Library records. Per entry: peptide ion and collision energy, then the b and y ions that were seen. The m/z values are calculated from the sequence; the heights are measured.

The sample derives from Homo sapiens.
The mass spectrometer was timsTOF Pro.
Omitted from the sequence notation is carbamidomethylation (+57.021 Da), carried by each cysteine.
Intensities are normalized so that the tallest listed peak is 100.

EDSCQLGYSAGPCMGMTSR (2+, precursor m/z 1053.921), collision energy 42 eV
492.139 100 b4+
494.239 44 y4+
551.261 68 y5+
682.301 51 y6+
733.282 70 b6+
790.304 67 b7+
939.385 53 y8+
953.367 89 b8+
996.406 97 y9+
1111.436 53 b10+
1154.475 17 y11+
1374.560 7 y13+

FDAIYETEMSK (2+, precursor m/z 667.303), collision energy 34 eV
234.145 20 y2+
263.103 39 b2+
334.140 13 b3+
365.185 20 y3+
447.224 15 b4+
494.228 24 y4+
595.276 33 y5+
724.318 34 y6+
739.330 8 b6+
840.377 13 b7+
887.382 100 y7+
1000.466 24 y8+
1071.503 27 y9+
1186.530 10 y10+
1187.493 18 b10+

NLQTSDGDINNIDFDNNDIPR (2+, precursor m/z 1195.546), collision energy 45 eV
228.134 38 b2+
272.172 58 y2+
385.256 66 y3+
500.283 49 y4+
544.273 52 b5+
659.299 70 b6+
716.321 54 b7+
831.348 63 b8+
843.396 42 y7+
944.432 56 b9+
990.464 51 y8+
1105.491 56 y9+
1285.602 100 b12+
1662.724 34 b15+

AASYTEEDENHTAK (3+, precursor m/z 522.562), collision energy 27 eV
456.257 53 y4+
536.731 58 y9++
570.299 47 y5+
587.255 37 y10++
668.786 84 y11++
699.342 39 y6+
712.302 100 y12++
747.821 63 y13++
814.369 63 y7+
943.412 35 y8+
1072.454 35 y9+
1173.502 25 y10+

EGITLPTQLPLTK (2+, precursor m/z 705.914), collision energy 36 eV
248.160 31 y2+
361.245 32 y3+
401.203 30 b4+
458.297 40 y4+
514.287 29 b5+
571.381 24 y5+
611.340 10 b6+
699.440 14 y6+
800.488 18 y7+
897.540 100 y8+
1010.624 20 y9+
1111.672 24 y10+

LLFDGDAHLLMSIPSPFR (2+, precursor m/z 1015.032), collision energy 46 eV
506.272 42 y4+
603.325 36 y5+
716.409 45 y6+
803.441 40 y7+
869.415 29 b8+
934.482 52 y8+
982.499 74 b9+
1047.566 100 y9+
1095.583 34 b10+
1160.650 47 y10+

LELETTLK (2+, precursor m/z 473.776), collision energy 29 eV
260.197 66 y2+
356.218 45 b3+
462.292 30 y4+
591.335 52 y5+
704.419 100 y6+
833.461 43 y7+

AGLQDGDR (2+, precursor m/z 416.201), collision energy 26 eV
347.167 100 y3+
462.194 50 y4+
590.253 43 y5+
703.337 66 y6+
760.358 61 y7+

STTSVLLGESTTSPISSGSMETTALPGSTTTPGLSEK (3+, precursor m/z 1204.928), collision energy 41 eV
587.801 100 y12++
630.346 63 y6+
644.343 93 y13++
702.403 49 b7+
888.467 48 b9+
1077.542 35 y11+
1174.595 62 y12+
1177.595 8 b12+
1218.594 79 y25++
1287.679 19 y13+
1319.642 52 y27++
1358.716 8 y14+
1456.190 54 y30++
1459.764 22 y15+
1689.854 84 y17+